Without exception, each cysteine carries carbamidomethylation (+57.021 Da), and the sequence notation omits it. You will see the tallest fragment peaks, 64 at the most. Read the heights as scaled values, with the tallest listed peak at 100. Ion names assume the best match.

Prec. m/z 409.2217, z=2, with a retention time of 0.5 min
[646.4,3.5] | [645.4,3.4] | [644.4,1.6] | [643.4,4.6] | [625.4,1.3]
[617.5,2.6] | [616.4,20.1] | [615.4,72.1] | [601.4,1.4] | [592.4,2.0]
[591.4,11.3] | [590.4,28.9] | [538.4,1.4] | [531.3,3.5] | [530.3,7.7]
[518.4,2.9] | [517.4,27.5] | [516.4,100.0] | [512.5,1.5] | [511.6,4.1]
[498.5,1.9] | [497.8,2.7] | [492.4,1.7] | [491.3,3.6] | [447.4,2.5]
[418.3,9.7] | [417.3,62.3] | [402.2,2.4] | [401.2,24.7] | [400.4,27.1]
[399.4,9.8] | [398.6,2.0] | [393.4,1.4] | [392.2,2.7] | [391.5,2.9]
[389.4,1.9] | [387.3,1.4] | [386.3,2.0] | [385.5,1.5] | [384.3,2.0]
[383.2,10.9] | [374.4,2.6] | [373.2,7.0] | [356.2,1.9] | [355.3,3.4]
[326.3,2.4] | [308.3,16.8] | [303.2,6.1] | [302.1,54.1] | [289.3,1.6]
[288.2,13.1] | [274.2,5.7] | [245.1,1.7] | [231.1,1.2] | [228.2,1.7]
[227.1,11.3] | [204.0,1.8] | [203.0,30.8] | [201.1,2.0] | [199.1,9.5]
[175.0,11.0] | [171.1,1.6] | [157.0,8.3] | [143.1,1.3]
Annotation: 175.0 a(2) or y(1) | 203.0 b(2) | 274.2 a(3) | 288.2 y(2) | 302.1 b(3) | 308.3 y(5)^2 | 383.2 b(4)-18 | 384.3 b(4)-18 M+1 | 400.4 parent-18^2 | 417.3 y(3) | 418.3 y(3) M+1 | 516.4 y(4) | 517.4 y(4) M+1 | 530.3 b(5) | 531.3 b(5) M+1 | 615.4 y(5) | 616.4 y(5) M+1 | 643.4 b(6) | 644.4 b(6) M+1
Ranking:
- SDVVEIR, 99%
Monoisotopic mass: 816.4341 Da; Explained intensity: 71%; Bonds covered: 5 of 6; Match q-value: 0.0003; Neutral mass: 816.429 Da

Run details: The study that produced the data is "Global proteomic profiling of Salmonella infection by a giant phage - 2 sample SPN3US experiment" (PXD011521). The digest was prepared with trypsin. MS/MS acquired on LTQ Orbitrap Velos. The fragment scans are low resolution (about ±0.5 m/z).